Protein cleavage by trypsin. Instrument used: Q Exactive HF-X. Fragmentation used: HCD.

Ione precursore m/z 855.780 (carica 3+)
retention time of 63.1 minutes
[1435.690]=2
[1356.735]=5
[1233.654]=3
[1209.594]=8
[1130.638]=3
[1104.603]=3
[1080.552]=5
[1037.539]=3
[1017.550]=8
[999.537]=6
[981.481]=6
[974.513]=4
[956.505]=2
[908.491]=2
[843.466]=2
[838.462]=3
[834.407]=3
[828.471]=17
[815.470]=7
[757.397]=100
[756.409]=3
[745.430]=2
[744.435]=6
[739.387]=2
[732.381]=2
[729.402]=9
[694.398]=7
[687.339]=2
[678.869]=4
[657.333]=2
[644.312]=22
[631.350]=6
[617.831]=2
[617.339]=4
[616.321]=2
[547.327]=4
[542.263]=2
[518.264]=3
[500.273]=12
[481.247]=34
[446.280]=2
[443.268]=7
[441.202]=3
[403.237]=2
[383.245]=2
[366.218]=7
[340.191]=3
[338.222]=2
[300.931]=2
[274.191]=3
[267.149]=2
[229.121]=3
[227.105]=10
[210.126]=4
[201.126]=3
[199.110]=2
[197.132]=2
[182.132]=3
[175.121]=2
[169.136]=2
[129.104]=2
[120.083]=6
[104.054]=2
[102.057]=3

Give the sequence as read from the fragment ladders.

Precursor m/z 855.780, charge 3+, neutral mass 2564.318 Da.

For the y series, read from the C-terminus and start from water plus a proton (19.018):
y1 175.121: +156.103 = R
y2 274.191: +99.070 = V
y3 403.237: +129.046 = E
y4 518.264: +115.027 = D
y5 631.350: +113.086 = L/I
y6 744.435: +113.085 = L/I
y7 815.470: +71.035 = A
y 1017.550: +202.080 = a gap, perhaps A + M, or C + V, or T + T
y 1130.638: +113.088 = L/I
y 1356.735: +226.097 = a gap, perhaps E + P
Difference between MH+ and the last y ion: 1208.59 = residues left unassigned

b-ion ladder, read starting at the N-terminus, from a single proton (1.007):
b 687.339: +686.332 = residues left unassigned
b 834.407: +147.068 = F
b 981.481: +147.074 = F
b 1080.552: +99.071 = V
b 1209.594: +129.042 = E
b 1435.690: +226.096 = a gap, perhaps E + P

That gives (686.332 Da)FFVE(226.096 Da)L(202.080 Da)ALLDEVR; these steps do not settle the rest. Any L could be I.

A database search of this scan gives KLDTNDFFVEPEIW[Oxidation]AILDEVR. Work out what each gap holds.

The gap of 686.332 is KLDTND, calculated 686.324.
The gap of 226.096 is PE, calculated 226.095.
The gap of 202.080 is W[Oxidation], calculated 202.074.
Its calculated mass is 2564.280 Da, and the precursor gives 2564.318.

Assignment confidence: probable
Assignments: E immonium at 102.057 | F immonium at 120.083 | y1 at 175.121 | y2 at 274.191 | b3-NH3 at 340.191 | y3 at 403.237 | y8-H2O^2 at 500.273 | y4 at 518.264 | y5 at 631.350 | y11^2 at 678.869 | b6 at 687.339 | y6 at 744.435 | y7 at 815.470 | b7 at 834.407 | b8 at 981.481 | y8-H2O at 999.537 | y8 at 1017.550 | b9 at 1080.552 | y9 at 1130.638 | b10 at 1209.594 | y11 at 1356.735 | b12 at 1435.690